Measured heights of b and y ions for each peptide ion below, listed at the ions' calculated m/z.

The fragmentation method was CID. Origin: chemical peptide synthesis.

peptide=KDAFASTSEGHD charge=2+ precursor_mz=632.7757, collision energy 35
244.129 160 b2
271.104 120 y2
315.166 136 b3
323.127 16 y6 2+
328.125 220 y3
361.179 10 b7 2+
402.162 22 y8 2+
457.168 75 y4
462.235 153 b4
469.217 45 b9 2+
511.215 229 y10 2+
533.272 246 b5
544.200 319 y5
566.257 999 b11 2+
568.728 60 y11 2+
620.304 196 b6
645.247 190 y6
721.352 83 b7
732.279 648 y7
803.317 665 y8
808.384 87 b8
937.426 246 b9
950.385 290 y9
994.448 297 b10
1021.422 432 y10
1131.506 5 b11
1136.449 670 y11

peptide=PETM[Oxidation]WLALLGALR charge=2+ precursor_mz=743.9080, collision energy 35
227.103 76 b2
288.203 74 y2
328.150 58 b3
357.237 11 y7 2+
359.240 87 y3
416.262 658 y4
475.186 132 b4
529.346 552 y5
580.336 404 y10 2+
630.860 125 y11 2+
642.430 567 y6
661.265 225 b5
695.382 44 y12 2+
713.467 999 y7
774.349 239 b6
826.551 618 y8
845.386 255 b7
958.470 283 b8
1012.630 577 y9
1071.554 370 b9
1128.576 57 b10
1159.666 153 y10
1199.613 82 b11
1260.713 373 y11
1312.697 124 b12
1389.756 22 y12

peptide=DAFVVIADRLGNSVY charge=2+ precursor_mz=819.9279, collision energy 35
281.150 22 y2
334.140 27 b3
368.182 51 y3
433.208 51 b4
482.225 34 y4
494.267 7 b9 2+
532.277 88 b5
539.246 88 y5
550.809 37 b10 2+
579.319 54 b11 2+
636.341 317 b12 2+
645.361 78 b6
652.330 88 y6
653.362 26 y12 2+
679.857 820 b13 2+
716.398 123 b7
726.896 3 y13 2+
729.391 999 b14 2+
762.414 1 y14 2+
808.431 21 y7
831.425 23 b8
923.458 113 y8
987.526 236 b9
994.495 99 y9
1100.610 477 b10
1107.579 74 y10
1157.631 249 b11
1206.648 40 y11
1271.674 246 b12
1305.716 5 y12
1358.706 119 b13
1457.775 14 b14

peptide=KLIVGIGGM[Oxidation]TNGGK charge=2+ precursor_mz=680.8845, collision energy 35
204.134 32 y2
242.186 78 b2
261.156 161 y3
340.655 26 y7 2+
341.237 112 b7 2+
355.270 241 b3
369.166 158 y8 2+
375.199 91 y4
443.265 133 b9 2+
454.219 429 y10 2+
454.339 429 b4
476.246 137 y5
493.789 146 b10 2+
511.360 178 b5
560.295 140 y12 2+
579.321 97 b12 2+
607.832 288 b13 2+
623.282 367 y6
737.325 753 y8
738.487 276 b8
850.409 242 y9
885.523 86 b9
907.430 999 y10
986.570 123 b10
1006.499 531 y11
1100.613 164 b11
1119.583 260 y12
1157.635 48 b12
1214.656 211 b13
1232.667 153 y13

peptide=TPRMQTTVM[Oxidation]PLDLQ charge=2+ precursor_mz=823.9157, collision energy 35
260.160 42 y2
355.209 21 b3
375.187 40 y3
458.239 7 b8 2+
486.249 14 b4
488.271 15 y4
531.757 12 b9 2+
580.284 12 b10 2+
585.324 854 y5
614.308 95 b5
636.826 40 b11 2+
694.339 332 b12 2+
715.356 121 b6
724.865 20 y12 2+
732.360 533 y6
750.881 679 b13 2+
773.392 44 y13 2+
816.403 113 b7
831.428 3 y7
915.472 660 b8
932.476 62 y8
1033.523 52 y9
1062.507 999 b9
1159.560 14 b10
1161.582 19 y10
1272.644 176 b11
1292.622 20 y11
1387.671 152 b12
1448.724 6 y12
1500.755 68 b13

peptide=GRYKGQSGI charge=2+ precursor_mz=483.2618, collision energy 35
189.123 139 y2
214.130 216 b2
253.148 9 b4 2+
276.155 297 y3
281.658 40 b5 2+
295.169 43 y6 2+
345.688 212 b6 2+
377.193 228 b3
389.204 356 b7 2+
404.214 73 y4
417.714 581 b8 2+
454.751 59 y8 2+
461.235 492 y5
505.288 904 b4
562.310 266 b5
589.330 83 y6
690.368 999 b6
752.394 250 y7
777.400 84 b7
834.422 74 b8

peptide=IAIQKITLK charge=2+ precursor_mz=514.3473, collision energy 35
147.113 15 y1
185.128 151 b2
260.197 44 y2
298.213 54 b3
301.715 1 y5 2+
361.245 139 y3
365.745 25 y6 2+
384.753 2 b7 2+
422.287 999 y7 2+
426.271 46 b4
441.295 8 b8 2+
457.805 788 y8 2+
474.329 175 y4
554.366 35 b5
602.424 332 y5
667.450 105 b6
730.482 478 y6
768.498 74 b7
843.566 417 y7
881.582 124 b8
914.603 78 y8

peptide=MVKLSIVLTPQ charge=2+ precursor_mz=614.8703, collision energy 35
231.116 21 b2
244.129 710 y2
280.167 3 b5 2+
345.177 483 y3
359.211 27 b3
386.243 8 b7 2+
458.261 136 y4
472.295 38 b4
493.309 13 b9 2+
549.350 40 y10 2+
557.329 319 y5
559.327 100 b5
670.413 59 y6
672.411 310 b6
757.445 26 y7
771.480 302 b7
870.529 95 y8
884.564 695 b8
985.611 999 b9
998.624 82 y9
1082.664 13 b10
1097.693 3 y10

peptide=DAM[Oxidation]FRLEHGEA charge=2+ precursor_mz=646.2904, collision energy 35
187.071 19 b2
219.098 2 y2
276.119 16 y3
328.156 1 y6 2+
334.107 22 b3
406.206 2 y7 2+
413.178 158 y4
440.205 4 b7 2+
479.741 22 y8 2+
481.175 8 b4
508.735 386 b8 2+
537.245 189 b9 2+
542.221 20 y5
553.258 85 y9 2+
588.777 242 y10 2+
601.767 999 b10 2+
637.276 225 b5
655.305 21 y6
750.360 55 b6
811.406 42 y7
879.403 320 b7
958.474 55 y8
1016.462 125 b8
1073.483 20 b9
1105.510 15 y9
1202.526 1 b10

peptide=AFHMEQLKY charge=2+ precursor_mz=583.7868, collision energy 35
182.081 39 y1
219.113 11 b2
244.110 2 b4 2+
276.163 1 y4 2+
310.176 127 y2
356.172 177 b3
372.660 7 b6 2+
423.260 31 y3
429.202 13 b7 2+
474.734 999 y7 2+
487.212 61 b4
493.250 272 b8 2+
548.268 71 y8 2+
551.319 52 y4
616.255 81 b5
680.361 101 y5
744.313 168 b6
811.402 234 y6
857.397 806 b7
948.461 89 y7
985.492 68 b8
1095.529 1 y8

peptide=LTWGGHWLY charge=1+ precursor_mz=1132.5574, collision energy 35
401.218 2 b3
458.240 2 b4
481.245 3 y3
515.261 4 b5
618.303 40 y4
652.320 222 b6
675.325 23 y5
732.346 61 y6
838.399 679 b7
918.426 141 y7
951.484 999 b8
1019.473 22 y8